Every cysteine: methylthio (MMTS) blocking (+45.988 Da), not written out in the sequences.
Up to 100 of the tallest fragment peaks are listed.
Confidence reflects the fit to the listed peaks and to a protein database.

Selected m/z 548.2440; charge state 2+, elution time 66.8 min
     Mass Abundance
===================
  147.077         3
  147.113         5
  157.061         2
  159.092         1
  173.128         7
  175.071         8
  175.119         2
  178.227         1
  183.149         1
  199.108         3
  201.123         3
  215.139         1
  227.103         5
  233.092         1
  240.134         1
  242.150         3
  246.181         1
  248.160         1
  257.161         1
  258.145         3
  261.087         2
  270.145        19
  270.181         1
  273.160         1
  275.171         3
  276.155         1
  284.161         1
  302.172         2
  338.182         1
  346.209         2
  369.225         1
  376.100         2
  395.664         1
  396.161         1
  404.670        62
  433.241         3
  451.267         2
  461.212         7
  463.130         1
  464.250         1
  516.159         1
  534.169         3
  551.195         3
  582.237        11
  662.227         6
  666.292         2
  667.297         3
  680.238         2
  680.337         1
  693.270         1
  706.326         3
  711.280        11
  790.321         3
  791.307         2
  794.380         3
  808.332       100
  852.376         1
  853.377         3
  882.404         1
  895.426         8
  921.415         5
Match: SSLPECSAQK [99%]
Mods: only the fixed ones
Formula: C43H74N12O17S2
Monoisotopic mass: 1094.4736 Da
Error: -0.2 ppm
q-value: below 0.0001
Protein match: MKIAA0670 protein (Acin1, Q80TU6)
Protein positions: 448-457
Taxon: Mus musculus
Explained peaks:
- 147.077: a2
- 147.113: y1
- 157.061: b2-H2O
- 173.128: int SL-CO
- 175.071: b2
- 199.108: int PE-CO
- 201.123: int SL
- 227.103: int PE
- 257.161: y2-H2O
- 258.145: y2-NH3
- 270.145: b3-H2O
- 275.171: y2
- 346.209: y3
- 376.100: int PEC
- 395.664: y7-H2O++
- 396.161: y7-NH3++
- 404.670: y7++
- 433.241: y4
- 461.212: y8++
- 463.130: int PECS
- 534.169: int PECSA
- 582.237: y5
- 662.227: int PECSAQ
- 693.270: y6-H2O
- 711.280: y6
- 790.321: y7-H2O
- 791.307: y7-NH3
- 808.332: y7
- 921.415: y8

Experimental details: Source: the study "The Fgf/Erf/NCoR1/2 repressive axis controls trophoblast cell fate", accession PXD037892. The sample was obtained from Mus musculus. Sample conditions: strain: TSGFP trophoblast stem cell line; material: trophoblast stem cells; genotype: Tbl1x-3xFlag overexpression; treatment: PD0325901; dose: 3 µM; extract: anti-FLAG co-immunoprecipitation of nuclear extract, on-bead digest; method: Orbitrap Fusion Lumos. The protein sample was treated with trypsin for digestion. Peptide fragmentation: HCD.